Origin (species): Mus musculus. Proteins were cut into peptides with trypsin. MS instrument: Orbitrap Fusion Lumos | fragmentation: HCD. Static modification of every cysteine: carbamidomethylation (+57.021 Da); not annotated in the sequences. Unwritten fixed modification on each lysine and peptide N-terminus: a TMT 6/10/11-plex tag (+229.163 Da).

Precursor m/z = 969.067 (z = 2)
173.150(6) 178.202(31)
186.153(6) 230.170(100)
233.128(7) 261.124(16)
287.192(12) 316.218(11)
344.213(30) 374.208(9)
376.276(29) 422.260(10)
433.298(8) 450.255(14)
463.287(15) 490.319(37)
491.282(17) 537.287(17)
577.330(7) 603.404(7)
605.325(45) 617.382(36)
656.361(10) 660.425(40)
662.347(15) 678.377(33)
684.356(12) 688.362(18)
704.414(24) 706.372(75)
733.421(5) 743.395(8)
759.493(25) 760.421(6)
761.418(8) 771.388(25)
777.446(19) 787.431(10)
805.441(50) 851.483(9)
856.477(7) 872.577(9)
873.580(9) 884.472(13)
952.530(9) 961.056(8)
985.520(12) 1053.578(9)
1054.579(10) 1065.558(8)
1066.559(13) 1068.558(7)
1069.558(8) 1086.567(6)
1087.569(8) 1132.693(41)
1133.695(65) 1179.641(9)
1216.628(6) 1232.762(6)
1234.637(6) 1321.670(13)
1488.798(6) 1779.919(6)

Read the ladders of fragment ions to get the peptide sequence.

For the precursor at m/z 969.067 in charge state 2+, the neutral mass is 1936.119 Da.

Take water plus a proton (19.018) as the start and read the y series from the C-terminus:
y1 376.276: +357.258 = K(+229.16)
y2 490.319: +114.043 = N
y3 603.404: +113.085 = L/I
y4 660.425: +57.021 = G
y5 759.493: +99.068 = V
y6 872.577: +113.084 = L/I
y8 1132.693: +260.116 = perhaps L/I + M(+15.99), or P + Y (order unknown)
Intact peptide (MH+) less the final y ion: 804.43 = a gap, left open

With a proton (1.007) as the starting point, the b ladder from the N-terminus reads:
b1 344.213: +343.206 = N with the terminal +229.16
b2 491.282: +147.069 = F
b3 605.325: +114.043 = N
b4 706.372: +101.047 = T
b5 805.441: +99.069 = V
b7 1065.558: +260.117 = perhaps L/I + M(+15.99), or P + Y (order unknown)

Sequence with mass gaps: NFNTV[260.117]LVGLNK. L = Leu or Ile.

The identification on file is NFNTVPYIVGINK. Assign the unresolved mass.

The gap of 260.117 is PY, calculated 260.116.
Its calculated mass is 1936.119 Da, and the precursor gives 1936.119.

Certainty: confident
Annotated peaks: y1 (376.276); y2 (490.319); y3 (603.404); y4 (660.425); y5 (759.493); y6 (872.577); y8 (1132.693); b1 (344.213); b2 (491.282); b3 (605.325); b4 (706.372); b5 (805.441); b7 (1065.558); b4-18 (688.362); b5-18 (787.431); a1 (316.218); a2 (463.287); a3 (577.330); a4 (678.377); a5 (777.446); PY-28 internal (233.128); PY internal (261.124); PYI internal (374.208); intact tag (230.170); y6+i (873.580)
Likely also present: GYSFSLTTFSPSGK, charge 2, m/z 969.02; its peaks: y2 (433.298); b2 (450.255); b3 (537.287); y4 (617.382); b4 (684.356); y5 (704.414); b5 (771.388); y6 (851.483); b6 (884.472); y7 (952.530); b7 (985.520); y8 (1053.578); b8 (1086.567)